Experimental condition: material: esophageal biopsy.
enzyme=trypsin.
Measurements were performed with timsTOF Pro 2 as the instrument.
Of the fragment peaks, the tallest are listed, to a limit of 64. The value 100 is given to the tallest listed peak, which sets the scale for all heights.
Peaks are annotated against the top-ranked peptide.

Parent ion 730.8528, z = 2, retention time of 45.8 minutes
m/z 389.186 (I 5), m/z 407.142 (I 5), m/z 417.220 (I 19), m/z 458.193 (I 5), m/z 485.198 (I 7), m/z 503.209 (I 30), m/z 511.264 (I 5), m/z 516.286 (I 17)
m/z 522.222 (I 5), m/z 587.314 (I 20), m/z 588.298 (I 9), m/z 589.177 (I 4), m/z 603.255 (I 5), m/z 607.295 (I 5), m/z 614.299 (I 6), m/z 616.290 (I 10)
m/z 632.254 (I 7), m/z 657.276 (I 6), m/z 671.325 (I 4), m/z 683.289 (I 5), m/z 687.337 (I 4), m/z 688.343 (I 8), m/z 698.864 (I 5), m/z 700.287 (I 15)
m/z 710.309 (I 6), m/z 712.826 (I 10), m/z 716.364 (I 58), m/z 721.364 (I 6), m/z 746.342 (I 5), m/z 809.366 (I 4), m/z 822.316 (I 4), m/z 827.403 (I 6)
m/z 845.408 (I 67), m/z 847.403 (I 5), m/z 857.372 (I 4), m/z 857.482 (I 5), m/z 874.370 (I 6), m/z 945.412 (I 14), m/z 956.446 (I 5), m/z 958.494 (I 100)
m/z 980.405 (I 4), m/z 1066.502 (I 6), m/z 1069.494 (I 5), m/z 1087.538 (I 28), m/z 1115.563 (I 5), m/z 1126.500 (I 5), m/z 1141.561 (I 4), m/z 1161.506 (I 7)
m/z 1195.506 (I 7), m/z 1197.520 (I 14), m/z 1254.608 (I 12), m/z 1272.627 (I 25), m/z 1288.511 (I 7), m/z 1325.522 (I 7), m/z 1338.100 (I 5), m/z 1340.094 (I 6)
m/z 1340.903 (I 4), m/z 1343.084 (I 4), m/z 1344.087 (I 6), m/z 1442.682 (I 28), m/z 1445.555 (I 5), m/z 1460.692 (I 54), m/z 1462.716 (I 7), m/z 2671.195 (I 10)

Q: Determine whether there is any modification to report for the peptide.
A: Nope.

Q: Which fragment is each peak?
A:
- 417.220: y3+
- 485.198: b5-H2O+
- 503.209: b5+
- 516.286: y4+
- 588.298: a6+
- 616.290: b6+
- 687.337: y12++
- 716.364: y6+
- 827.403: y7-H2O+
- 845.408: y7+
- 874.370: b8+
- 945.412: b9+
- 958.494: y8+
- 1087.538: y9+
- 1254.608: y11-H2O+
- 1272.627: y11+
- 1460.692: precursor+

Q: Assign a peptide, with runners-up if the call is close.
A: STGQELEEAVQNR (0.99)

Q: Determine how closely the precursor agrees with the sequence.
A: Error +0.5 ppm vs. calculated m/z 730.8524.